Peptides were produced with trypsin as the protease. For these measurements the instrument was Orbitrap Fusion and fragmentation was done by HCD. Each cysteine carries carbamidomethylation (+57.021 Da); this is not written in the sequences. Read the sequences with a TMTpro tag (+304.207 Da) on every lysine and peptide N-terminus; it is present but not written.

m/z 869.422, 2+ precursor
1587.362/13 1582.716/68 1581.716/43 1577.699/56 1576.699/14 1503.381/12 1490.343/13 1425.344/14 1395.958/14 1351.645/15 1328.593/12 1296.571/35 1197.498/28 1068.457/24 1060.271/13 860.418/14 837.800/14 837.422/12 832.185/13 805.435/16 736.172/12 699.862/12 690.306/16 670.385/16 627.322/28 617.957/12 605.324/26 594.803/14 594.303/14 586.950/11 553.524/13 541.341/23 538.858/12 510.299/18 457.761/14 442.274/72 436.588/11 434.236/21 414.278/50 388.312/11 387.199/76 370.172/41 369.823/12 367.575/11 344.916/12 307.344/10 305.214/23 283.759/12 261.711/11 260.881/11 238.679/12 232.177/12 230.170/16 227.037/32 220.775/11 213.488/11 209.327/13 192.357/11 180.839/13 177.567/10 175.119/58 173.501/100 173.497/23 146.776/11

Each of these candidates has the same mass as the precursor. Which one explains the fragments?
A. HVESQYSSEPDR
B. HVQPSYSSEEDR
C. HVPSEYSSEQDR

Candidate A.

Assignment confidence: 99%
Assigned peaks:
m/z 387.199: y3
m/z 442.274: b1
m/z 175.119: y1
m/z 414.278: a1
m/z 370.172: y3-NH3
m/z 1296.571: y11
m/z 1197.498: y10
m/z 1068.457: y9
m/z 541.341: b2
m/z 305.214: cleaved tag
m/z 690.306: y6
m/z 670.385: b3
m/z 1351.645: b9
m/z 860.418: prec-H2O++